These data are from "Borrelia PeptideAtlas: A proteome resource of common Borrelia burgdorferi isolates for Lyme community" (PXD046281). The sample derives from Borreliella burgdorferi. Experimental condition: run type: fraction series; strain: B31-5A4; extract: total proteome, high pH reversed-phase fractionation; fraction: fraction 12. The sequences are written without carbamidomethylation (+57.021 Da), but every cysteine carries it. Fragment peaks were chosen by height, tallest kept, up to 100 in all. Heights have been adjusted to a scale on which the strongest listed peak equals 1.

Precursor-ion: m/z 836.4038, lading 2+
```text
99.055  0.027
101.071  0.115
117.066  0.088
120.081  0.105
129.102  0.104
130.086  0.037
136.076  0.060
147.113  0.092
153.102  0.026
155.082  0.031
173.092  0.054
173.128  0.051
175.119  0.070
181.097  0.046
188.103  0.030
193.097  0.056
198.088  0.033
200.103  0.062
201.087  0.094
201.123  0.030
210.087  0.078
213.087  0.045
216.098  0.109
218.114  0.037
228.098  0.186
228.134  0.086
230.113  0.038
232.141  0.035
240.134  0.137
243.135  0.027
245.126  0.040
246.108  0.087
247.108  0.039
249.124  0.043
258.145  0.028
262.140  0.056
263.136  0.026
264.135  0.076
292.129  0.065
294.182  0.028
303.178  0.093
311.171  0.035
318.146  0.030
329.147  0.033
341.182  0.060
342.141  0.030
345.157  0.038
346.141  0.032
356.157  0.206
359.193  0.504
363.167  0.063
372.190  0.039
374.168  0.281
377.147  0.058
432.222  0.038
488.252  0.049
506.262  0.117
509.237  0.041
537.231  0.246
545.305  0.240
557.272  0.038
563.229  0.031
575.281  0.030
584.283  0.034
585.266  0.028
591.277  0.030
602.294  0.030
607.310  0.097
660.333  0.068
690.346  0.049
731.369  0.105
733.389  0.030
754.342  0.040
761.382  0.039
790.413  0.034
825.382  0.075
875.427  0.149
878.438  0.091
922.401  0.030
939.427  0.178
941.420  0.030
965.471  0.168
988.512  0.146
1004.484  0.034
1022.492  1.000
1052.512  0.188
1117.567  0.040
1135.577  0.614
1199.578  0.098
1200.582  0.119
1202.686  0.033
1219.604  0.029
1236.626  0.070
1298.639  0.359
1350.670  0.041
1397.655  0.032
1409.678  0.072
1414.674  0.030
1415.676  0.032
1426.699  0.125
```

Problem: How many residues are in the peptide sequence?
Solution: Length: 15 residues.

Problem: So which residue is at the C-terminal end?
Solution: Lysine, K.

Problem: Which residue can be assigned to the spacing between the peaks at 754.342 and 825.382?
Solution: The interval measures 71.040 and matches alanine (A), residue mass 71.037.

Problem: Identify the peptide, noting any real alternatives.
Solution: GSLNTFLNAM[Oxidation]TFPDK
Reliability: very high, 99%
Alternative assignments: none found

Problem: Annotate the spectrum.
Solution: [(1135.58, "y10-64"), (359.19, "y3"), (1052.51, "y9"), (939.43, "y8"), (875.43, "y8-64"), (988.51, "y9-64"), (240.13, "b3-18"), (1200.58, "y10+i"), (506.26, "y4"), (120.08, "imm. F"), (129.10, "y1-18"), (1199.58, "y10"), (607.31, "y5"), (147.11, "y1"), (117.07, "a2"), (825.38, "y7"), (1236.63, "y11-64"), (363.17, "internal NTF"), (341.18, "y3-18"), (262.14, "y2"), (690.35, "y6-64"), (488.25, "y4-18"), (1350.67, "y12-64"), (754.34, "y6"), (761.38, "y7-64"), (372.19, "b4"), (345.16, "internal NTF-18"), (130.09, "y1-17"), (1397.66, "y12-17"), (1415.68, "y12+i"), (602.29, "b6-18"), (922.40, "y8-17"), (1414.67, "y12"), (733.39, "b7"), (258.15, "b3")]

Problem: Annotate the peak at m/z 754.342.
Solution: mz=754.342; ion=y6; description=the last 6 residues (MTFPDK), charge 1+

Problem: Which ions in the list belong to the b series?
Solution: b3, b4 and b7.

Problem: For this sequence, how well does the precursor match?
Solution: Calc. m/z 836.4060, error -2.6 ppm.

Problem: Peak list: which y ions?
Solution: y1, y2, y3, y4, y5, y6, y7, y8, y9, y10 and y12.